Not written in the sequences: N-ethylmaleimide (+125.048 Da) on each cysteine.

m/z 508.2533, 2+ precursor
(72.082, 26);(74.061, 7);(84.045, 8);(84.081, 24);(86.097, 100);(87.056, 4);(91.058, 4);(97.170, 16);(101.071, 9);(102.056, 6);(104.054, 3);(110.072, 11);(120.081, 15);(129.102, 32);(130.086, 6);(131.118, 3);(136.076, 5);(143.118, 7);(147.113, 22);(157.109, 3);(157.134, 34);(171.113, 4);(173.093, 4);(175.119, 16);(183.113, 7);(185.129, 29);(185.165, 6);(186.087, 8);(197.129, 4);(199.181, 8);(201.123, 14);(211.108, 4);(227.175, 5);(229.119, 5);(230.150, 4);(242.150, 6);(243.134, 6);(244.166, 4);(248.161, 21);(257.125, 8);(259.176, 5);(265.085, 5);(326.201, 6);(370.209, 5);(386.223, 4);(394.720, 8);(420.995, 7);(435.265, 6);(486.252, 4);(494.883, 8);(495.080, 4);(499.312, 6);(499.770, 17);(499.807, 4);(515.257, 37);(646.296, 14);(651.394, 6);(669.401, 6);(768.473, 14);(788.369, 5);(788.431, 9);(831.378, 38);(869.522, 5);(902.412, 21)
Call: IAGQMPQDR (prob. 99%)
Mods: none; Matched intensity: 45%; Cleavages seen: 6 of 8
Labelled peaks:
175.12 → y(1)
515.26 → y(4)
646.30 → y(5)
831.38 → y(7)
902.41 → y(8)
185.13 → b(2)
242.15 → b(3)
370.21 → b(4)
157.11 → y(1)-H2O
157.13 → a(2)
186.09 → internal GQ
257.13 → internal AGQ
84.05 → imm. Q-NH3
86.10 → imm. L/I
101.07 → imm. Q
104.05 → imm. M

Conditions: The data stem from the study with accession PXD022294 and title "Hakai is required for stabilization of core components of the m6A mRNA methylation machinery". Source organism: Drosophila melanogaster. Sample details: strain: S2R+; material: cells; genotype: control knockdown (lacZ dsRNA). The protein sample was treated with trypsin for digestion. How were the spectra acquired? On Q Exactive Plus, using HCD.